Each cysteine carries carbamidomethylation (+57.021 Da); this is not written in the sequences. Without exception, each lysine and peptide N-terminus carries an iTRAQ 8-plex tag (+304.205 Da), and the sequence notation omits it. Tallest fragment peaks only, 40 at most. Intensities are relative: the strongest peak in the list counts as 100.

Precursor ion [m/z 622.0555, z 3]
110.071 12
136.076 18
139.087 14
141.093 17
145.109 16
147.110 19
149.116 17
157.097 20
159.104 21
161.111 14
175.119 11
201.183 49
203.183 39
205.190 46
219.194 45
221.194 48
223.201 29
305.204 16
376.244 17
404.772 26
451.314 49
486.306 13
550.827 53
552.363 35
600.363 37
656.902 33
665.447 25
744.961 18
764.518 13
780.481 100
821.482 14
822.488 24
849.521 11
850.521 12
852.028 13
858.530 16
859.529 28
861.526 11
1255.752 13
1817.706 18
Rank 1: AKYEVLTK
Reliability: very high, 99%
Modifications: only the fixed ones
Calculated monoisotopic mass: 1863.1598 Da
Explained intensity: 34%
Measured neutral mass: 1863.145 Da
Explained peaks: 136.076 is imm(Y), 305.204 is intact tag, 376.244 is b1, 404.772 is b2^2, 451.314 is y1, 486.306 is b3^2, 550.827 is b4^2, 552.363 is y2, 600.363 is b5^2, 656.902 is b6^2, 665.447 is y3, 744.961 is y7^2, 764.518 is y4

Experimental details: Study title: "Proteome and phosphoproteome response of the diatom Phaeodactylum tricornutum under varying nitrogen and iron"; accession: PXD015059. The biological source of the sample is Phaeodactylum tricornutum. Sample details: material: cells; fraction: fraction 1. Acquired on LTQ Orbitrap Velos.